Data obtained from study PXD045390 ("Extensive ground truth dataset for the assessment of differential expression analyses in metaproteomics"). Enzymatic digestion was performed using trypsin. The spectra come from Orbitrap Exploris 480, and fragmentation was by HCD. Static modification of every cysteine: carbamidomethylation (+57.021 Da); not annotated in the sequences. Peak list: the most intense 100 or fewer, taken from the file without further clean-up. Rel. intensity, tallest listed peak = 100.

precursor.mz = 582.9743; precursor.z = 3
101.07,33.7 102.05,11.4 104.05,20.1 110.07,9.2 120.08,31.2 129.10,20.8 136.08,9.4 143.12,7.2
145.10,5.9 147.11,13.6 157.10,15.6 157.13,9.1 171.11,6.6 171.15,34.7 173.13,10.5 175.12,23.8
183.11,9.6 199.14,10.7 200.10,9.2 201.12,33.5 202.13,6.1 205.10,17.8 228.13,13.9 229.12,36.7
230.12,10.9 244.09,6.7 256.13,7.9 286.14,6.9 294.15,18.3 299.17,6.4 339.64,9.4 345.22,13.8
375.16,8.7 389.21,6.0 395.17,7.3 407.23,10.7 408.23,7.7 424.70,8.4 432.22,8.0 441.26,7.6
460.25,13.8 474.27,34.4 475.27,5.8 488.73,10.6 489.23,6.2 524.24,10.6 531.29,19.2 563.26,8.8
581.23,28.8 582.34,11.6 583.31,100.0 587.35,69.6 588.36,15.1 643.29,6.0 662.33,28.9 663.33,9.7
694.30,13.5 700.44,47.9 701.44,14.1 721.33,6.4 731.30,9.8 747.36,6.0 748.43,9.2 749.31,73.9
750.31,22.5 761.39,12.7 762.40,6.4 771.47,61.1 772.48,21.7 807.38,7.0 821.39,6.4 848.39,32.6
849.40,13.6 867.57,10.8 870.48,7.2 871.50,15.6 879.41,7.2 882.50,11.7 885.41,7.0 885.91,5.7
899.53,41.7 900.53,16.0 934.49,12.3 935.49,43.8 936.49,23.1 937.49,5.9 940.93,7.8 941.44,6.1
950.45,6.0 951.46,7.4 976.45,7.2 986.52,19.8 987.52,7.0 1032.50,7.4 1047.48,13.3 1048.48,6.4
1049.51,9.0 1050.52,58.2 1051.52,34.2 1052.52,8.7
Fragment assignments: 175.12 (y1), 345.22 (y3), 474.27 (y4), 587.35 (y5), 700.44 (y6), 771.47 (y7), 899.53 (y8), 475.27 (y14 3+), 395.17 (b4), 581.23 (b6), 339.64 (b7 2+), 749.31 (b8), 375.16 (b8 2+), 848.39 (b9), 424.70 (b9 2+), 976.45 (b10), 488.73 (b10 2+), 1047.48 (b11), 524.24 (b11 2+), 882.50 (y8-NH3), 441.26 (y8-H2O 2+), 731.30 (b8-H2O), 102.05 (a1), 721.33 (a8), 299.17 (AVQ internal), 101.07 (immonium Q), 110.07 (immonium H), 489.23 (b10 2+ iso1), 588.36 (y5 iso1), 701.44 (y6 iso1), 750.31 (b8 iso1), 772.48 (y7 iso1), 900.53 (y8 iso1), 1048.48 (b11 iso1)
Sequence: EGHAGEPAVQAIIEAVR
Reliability: 99%
PTMs: none | Monoisotopic mass: 1745.9060 Da | Precursor mass error: -2.8 ppm | Share of listed intensity explained: 42% | Bond coverage: 12 of 16 | Protein: ATP phosphoribosyltransferase (hisG, Q1MKX8) | Location: 212-228 | Measured neutral mass: 1745.901 Da | Residues the ladder does not order: E1-H3, G5-E6, A15-V16
Probably mixed in: IDGEDLLIM[+15.9949]K (2+), giving 147.11 (y1), 229.12 (b2), 286.14 (b3), 294.15 (y2), 407.23 (y3), 643.29 (b6), 934.49 (y8), 1049.51 (y9)